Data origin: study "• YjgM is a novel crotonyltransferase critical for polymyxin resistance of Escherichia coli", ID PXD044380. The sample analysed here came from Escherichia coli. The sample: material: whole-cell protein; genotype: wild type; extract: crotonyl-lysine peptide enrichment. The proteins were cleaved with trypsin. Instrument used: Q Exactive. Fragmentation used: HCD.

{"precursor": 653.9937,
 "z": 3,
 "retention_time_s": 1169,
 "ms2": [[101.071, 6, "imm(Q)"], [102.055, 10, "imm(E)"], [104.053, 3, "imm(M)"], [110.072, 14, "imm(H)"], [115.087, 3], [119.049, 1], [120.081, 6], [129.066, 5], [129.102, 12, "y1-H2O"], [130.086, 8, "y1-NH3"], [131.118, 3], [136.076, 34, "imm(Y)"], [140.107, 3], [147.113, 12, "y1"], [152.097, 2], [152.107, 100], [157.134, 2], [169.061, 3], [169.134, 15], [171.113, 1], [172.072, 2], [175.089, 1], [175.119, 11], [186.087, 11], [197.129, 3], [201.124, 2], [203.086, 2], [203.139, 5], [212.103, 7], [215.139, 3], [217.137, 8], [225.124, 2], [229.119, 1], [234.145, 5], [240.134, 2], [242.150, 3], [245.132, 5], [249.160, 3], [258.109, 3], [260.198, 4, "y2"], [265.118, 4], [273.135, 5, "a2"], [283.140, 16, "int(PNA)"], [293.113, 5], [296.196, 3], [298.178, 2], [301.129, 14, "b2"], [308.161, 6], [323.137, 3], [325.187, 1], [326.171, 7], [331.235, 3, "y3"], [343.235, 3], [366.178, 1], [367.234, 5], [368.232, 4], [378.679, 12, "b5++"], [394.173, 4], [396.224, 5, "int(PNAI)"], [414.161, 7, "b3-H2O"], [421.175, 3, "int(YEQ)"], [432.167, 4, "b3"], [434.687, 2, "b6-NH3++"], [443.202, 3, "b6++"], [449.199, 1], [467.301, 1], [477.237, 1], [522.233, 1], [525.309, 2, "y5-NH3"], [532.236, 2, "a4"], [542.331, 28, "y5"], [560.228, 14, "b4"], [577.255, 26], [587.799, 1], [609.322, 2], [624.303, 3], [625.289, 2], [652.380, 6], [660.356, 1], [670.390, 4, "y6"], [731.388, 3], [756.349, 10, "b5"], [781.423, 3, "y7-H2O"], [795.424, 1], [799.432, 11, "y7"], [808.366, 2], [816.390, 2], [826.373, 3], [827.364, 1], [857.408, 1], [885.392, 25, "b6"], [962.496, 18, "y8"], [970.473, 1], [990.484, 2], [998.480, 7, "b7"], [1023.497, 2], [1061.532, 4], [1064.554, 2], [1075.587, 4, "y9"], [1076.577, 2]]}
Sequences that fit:
1. HYMQK(+68.03)EIYEQPNAIK | 99%
Modifications: crotonylation on K5
Mass error: +1.6 ppm
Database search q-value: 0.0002
Protein: Glutamine--fructose-6-phosphate aminotransferase [isomerizing] (glmS, Q8XEG2)
Observed mass: 1958.959 Da